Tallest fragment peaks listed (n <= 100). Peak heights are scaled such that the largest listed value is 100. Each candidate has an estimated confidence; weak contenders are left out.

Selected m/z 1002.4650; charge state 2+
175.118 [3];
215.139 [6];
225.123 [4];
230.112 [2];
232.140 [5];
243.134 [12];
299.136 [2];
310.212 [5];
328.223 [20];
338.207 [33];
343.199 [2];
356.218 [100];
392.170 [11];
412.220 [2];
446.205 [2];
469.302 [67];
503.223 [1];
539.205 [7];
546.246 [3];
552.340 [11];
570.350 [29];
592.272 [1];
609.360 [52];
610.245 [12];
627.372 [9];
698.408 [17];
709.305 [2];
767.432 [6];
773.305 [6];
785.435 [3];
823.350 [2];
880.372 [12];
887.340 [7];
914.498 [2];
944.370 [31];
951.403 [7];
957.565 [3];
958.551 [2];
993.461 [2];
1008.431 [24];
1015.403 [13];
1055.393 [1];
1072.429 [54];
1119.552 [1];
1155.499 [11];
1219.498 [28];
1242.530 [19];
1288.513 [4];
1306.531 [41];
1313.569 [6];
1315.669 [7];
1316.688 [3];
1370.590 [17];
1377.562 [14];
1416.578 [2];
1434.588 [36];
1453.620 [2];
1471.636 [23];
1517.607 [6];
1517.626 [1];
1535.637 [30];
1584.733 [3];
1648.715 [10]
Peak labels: 175.118 is y1, 215.139 is a2, 225.123 is b2-H2O, 230.112 is int TGA, 232.140 is y2, 243.134 is b2, 328.223 is a3, 338.207 is b3-H2O, 343.199 is int ITGA, 356.218 is b3, 392.170 is y3, 469.302 is b4, 539.205 is y4, 546.246 is y5-CH4SO, 552.340 is b5-H2O, 570.350 is b5, 609.360 is b6-H2O, 610.245 is y5, 627.372 is b6, 698.408 is b7, 709.305 is y6-CH4SO, 767.432 is b8-H2O, 773.305 is y6, 785.435 is b8, 823.350 is y7-CH4SO, 880.372 is y8-CH4SO, 914.498 is b9-H2O, 944.370 is y8, 951.403 is y9-CH4SO, 993.461 is precursor-H2O(2+), 1008.431 is y10-CH4SO, 1015.403 is y9, 1055.393 is y10-NH3, 1072.429 is y10, 1155.499 is y11-CH4SO, 1219.498 is y11, 1242.530 is y12-CH4SO, 1288.513 is y12-H2O, 1306.531 is y12, 1313.569 is y13-CH4SO, 1370.590 is y14-CH4SO, 1377.562 is y13, 1416.578 is y14-H2O, 1434.588 is y14, 1471.636 is y15-CH4SO, 1517.626 is y15-H2O, 1535.637 is y15, 1648.715 is y16
Putative peptide: (+27.99)-ITIITGASFGAGNYAM(+15.99)C(+57.02)GR
Posterior probability: 85%
Runners-up: something else, probability 15%
Modifications: formylation on the N-terminus, oxidation on M16 and carbamidomethylation on C17
Chemical formula: C85H134N24O28S2
Calculated monoisotopic mass: 2002.9241 Da
Precursor mass error: -4.3 ppm
Share of listed intensity explained: 95%
Neutral mass: 2002.915 Da

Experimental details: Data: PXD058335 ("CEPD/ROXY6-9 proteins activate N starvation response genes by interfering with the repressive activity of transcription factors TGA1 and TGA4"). Sample organism: Arabidopsis thaliana. Recorded for this sample: strain: Col-0; material: root; treatment: biotin 150 µM, 1 h; extract: streptavidin pull-down of biotinylated proteins. The peptides result from digestion with trypsin. Note that the instrument was Q Exactive HF. Charge deconvolution was applied to those fragments whose charge was readable.